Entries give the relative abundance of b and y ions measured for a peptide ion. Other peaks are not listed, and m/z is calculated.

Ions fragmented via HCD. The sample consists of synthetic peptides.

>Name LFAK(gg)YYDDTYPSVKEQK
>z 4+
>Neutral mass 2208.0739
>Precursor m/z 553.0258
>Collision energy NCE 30
815.462  100 <y7>
408.235  61 <y7²⁺>
655.317  27 <y11²⁺>
261.160  24 <b2>
818.380  16 <y13²⁺>
489.766  14 <y8²⁺>
597.804  13 <y10²⁺>
736.849  13 <y12²⁺>
718.409  12 <y6>
532.309  10 <y4>
978.525  7 <y8>
147.113  6 <y1>
275.171  6 <y2>
540.290  6 <y9²⁺>
650.314  6 <y15³⁺>
574.335  5 <b4>
699.337  5 <y16³⁺>
332.197  4 <b3>
404.214  4 <y3>
626.635  4 <y14³⁺>
359.708  2 <y6²⁺>
939.449  2 <y14²⁺>
1079.573  2 <y9>
1309.627  2 <y11>
1194.600  1 <y10>
END

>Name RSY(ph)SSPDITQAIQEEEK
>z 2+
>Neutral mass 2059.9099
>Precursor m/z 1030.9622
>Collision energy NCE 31
873.314  100 <b7>
662.299  69 <y5>
986.398  67 <b8>
1399.625  66 <b12>
1286.541  54 <b11>
643.774  45 <b11²⁺>
534.241  40 <y4>
846.420  39 <y7>
775.383  38 <y6>
1075.527  37 <y9>
1188.611  37 <y10>
276.155  32 <y2>
1527.684  32 <b13>
1215.504  30 <b10>
1400.690  28 <y12>
405.198  24 <y3>
661.234  23 <b5>
974.479  20 <y8>
147.113  17 <y1>
828.867  14 <b14²⁺>
1087.446  13 <b9>
1656.727  13 <b14>
544.226  11 <b9²⁺>
1785.769  6 <b15>
493.703  5 <b8²⁺>
574.202  4 <b4>
893.388  4 <b15²⁺>
END

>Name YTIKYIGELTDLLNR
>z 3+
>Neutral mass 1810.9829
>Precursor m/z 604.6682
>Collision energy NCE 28
731.405  100 <y6>
630.357  95 <y5>
968.509  73 <b8>
515.330  48 <y4>
402.246  47 <y3>
289.162  19 <y2>
265.118  18 <b2>
774.443  17 <y13²⁺>
844.489  17 <y7>
1081.593  17 <b9>
591.824  14 <b10²⁺>
484.758  13 <b8²⁺>
782.445  13 <b6>
366.206  11 <y6²⁺>
839.466  9 <b7>
824.967  8 <y14²⁺>
1030.553  8 <y9>
1297.667  8 <b11>
669.361  7 <b5>
717.901  7 <y12²⁺>
175.119  6 <y1>
422.748  6 <y7²⁺>
649.337  6 <b11²⁺>
541.300  5 <b9²⁺>
506.297  4 <b4>
258.169  2 <y4²⁺>
973.531  2 <y8>
1143.637  2 <y10>
1306.700  2 <y11>
1182.641  1 <b10>
END

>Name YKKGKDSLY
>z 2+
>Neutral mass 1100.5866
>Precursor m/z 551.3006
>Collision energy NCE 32
810.436  100 <y7>
460.764  46 <b8²⁺>
682.341  35 <y6>
469.769  34 <y8²⁺>
292.166  27 <b2>
182.081  26 <y1>
920.520  17 <b8>
938.531  12 <y8>
720.404  6 <b6>
295.165  5 <y2>
807.436  5 <b7>
END

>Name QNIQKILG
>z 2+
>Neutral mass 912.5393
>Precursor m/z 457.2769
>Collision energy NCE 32
189.123  100 <y2>
430.302  41 <y4>
356.193  37 <b3>
243.109  35 <b2>
558.361  22 <y5>
725.430  19 <b6>
612.346  17 <b5>
785.488  17 <y7>
484.251  14 <b4>
671.445  10 <y6>
302.207  5 <y3>
363.219  5 <b6²⁺>
306.677  3 <b5²⁺>
336.226  3 <y6²⁺>
END

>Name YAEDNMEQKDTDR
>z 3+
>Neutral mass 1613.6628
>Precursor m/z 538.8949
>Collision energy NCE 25
690.788  100 <y11²⁺>
726.307  60 <y12²⁺>
235.108  21 <b2>
626.267  18 <y10²⁺>
568.754  8 <y9²⁺>
506.221  3 <y4>
175.119  2 <y1>
364.150  2 <b3>
391.194  2 <y3>
511.732  2 <y8²⁺>
762.374  2 <y6>
381.691  1 <y6²⁺>
446.212  1 <y7²⁺>
634.315  1 <y5>
891.417  1 <y7>
END

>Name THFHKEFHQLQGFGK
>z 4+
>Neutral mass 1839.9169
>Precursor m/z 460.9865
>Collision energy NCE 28
239.114  100 <b2>
408.224  97 <y4>
398.193  93 <b9³⁺>
532.757  77 <b8²⁺>
534.944  70 <y13³⁺>
204.134  63 <y2>
536.283  60 <y5>
596.786  60 <b9²⁺>
147.113  57 <y1>
649.367  50 <y6>
386.182  43 <b3>
745.868  43 <b12²⁺>
580.630  33 <y14³⁺>
653.328  30 <b10²⁺>
659.849  27 <y11²⁺>
326.172  23 <b5²⁺>
457.746  23 <y8²⁺>
478.574  23 <b11³⁺>
595.801  23 <y10²⁺>
651.336  23 <b5>
351.203  20 <y3>
523.241  20 <b4>
435.888  17 <b10³⁺>
440.235  17 <y11³⁺>
531.280  17 <y9²⁺>
355.507  13 <b8³⁺>
485.921  13 <y12³⁺>
777.425  13 <y7>
262.124  7 <b4²⁺>
390.693  7 <b6²⁺>
464.227  7 <b7²⁺>
497.581  7 <b12³⁺>
END

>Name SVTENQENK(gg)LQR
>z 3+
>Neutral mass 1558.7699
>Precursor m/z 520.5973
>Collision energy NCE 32
416.262  100 <y3>
187.108  90 <b2>
687.342  89 <y10²⁺>
901.485  84 <y6>
772.442  80 <y5>
303.178  76 <y2>
175.119  65 <y1>
572.297  63 <y8²⁺>
1143.587  49 <y8>
658.399  47 <y4>
1029.544  38 <y7>
515.275  22 <y7²⁺>
636.818  12 <y9²⁺>
386.725  6 <y5²⁺>
329.703  5 <y4²⁺>
END